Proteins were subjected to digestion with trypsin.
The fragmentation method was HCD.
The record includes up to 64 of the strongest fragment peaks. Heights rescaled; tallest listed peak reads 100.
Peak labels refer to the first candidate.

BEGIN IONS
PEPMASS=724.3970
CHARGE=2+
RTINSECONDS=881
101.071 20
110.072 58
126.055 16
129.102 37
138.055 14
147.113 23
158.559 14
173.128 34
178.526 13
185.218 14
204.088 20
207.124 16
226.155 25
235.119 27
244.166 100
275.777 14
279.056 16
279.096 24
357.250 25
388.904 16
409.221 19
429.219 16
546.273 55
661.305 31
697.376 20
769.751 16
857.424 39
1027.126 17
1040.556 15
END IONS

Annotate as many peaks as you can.
* 147.113 = y1 +K
* 244.166 = y2 +P
* 357.250 = y3 +L
* 409.221 = b4
* 546.273 = b5 +H
* 661.305 = b6 +D
* 857.424 = b8 +PV
* 429.219 = b8(2+)
* 129.102 = y1-H2O
* 226.155 = y2-H2O
* 173.128 = a2
* 207.124 = internal PH-CO
* 235.119 = internal PH
* 110.072 = imm. H

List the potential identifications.
VTHAHDPVPHLPK
Assignment confidence: 99%